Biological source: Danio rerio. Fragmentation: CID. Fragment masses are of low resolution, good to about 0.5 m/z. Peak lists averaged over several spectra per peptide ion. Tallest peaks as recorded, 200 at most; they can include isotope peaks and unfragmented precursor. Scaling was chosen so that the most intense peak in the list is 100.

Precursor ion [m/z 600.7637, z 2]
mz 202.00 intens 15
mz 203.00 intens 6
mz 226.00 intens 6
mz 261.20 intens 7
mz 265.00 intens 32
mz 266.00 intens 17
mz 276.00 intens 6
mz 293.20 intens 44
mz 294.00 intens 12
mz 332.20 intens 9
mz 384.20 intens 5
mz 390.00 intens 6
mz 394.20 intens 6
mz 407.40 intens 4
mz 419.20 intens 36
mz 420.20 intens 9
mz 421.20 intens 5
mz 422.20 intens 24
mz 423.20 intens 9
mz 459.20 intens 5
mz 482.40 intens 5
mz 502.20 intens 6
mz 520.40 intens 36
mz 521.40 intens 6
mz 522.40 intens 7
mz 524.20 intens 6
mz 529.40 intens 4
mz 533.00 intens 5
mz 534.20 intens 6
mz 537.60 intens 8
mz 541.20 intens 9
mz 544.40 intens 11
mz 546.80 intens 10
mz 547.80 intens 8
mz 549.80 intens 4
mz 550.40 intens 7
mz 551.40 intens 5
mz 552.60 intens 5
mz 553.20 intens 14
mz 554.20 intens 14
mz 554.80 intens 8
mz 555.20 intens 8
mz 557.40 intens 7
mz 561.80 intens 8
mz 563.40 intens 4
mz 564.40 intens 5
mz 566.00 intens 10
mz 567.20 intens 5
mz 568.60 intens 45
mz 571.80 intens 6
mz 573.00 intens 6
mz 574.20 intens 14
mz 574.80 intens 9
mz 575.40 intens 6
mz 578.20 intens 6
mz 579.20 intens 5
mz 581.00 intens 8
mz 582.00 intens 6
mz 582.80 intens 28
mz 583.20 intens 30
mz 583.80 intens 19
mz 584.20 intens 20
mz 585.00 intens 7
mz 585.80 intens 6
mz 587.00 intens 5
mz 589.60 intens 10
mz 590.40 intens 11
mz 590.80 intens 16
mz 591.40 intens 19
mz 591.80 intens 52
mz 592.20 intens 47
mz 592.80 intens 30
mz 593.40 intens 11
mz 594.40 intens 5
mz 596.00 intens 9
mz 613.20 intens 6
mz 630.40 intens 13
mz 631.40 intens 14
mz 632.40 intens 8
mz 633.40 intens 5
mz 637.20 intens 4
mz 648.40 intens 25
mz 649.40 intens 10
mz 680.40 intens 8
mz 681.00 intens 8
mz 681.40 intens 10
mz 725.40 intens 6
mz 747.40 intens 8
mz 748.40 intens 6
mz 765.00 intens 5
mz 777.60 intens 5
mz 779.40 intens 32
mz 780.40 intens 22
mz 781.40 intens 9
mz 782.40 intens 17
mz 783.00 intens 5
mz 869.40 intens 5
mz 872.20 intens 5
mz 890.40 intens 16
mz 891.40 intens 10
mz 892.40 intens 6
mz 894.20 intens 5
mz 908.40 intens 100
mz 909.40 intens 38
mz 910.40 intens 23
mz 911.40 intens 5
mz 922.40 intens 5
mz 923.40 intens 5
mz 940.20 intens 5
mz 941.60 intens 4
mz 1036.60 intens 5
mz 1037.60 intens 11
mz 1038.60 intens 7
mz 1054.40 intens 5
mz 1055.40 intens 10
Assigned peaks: 261.20 [y2], 293.20 [b2], 332.20 [y3], 394.20 [a3], 419.20 [y4], 420.20 [y4 13C], 422.20 [b3], 423.20 [b3 13C], 520.40 [y5], 521.40 [y5 13C], 553.20 [b4], 591.80 [precursor-H2O^2], 630.40 [y6-H2O], 631.40 [y6-NH3], 648.40 [y6], 649.40 [y6 13C], 681.40 [b5], 779.40 [y7], 782.40 [b6], 869.40 [b7], 908.40 [y8], 909.40 [y8 13C], 922.40 [b8-H2O], 1037.60 [y9], 1038.60 [y9 13C], 1054.40 [b9]
Top candidate: YEEMQTSANK [firm, 99%]
Modified residues: none; Matched intensity: 38%; Residues whose order the peaks leave open: none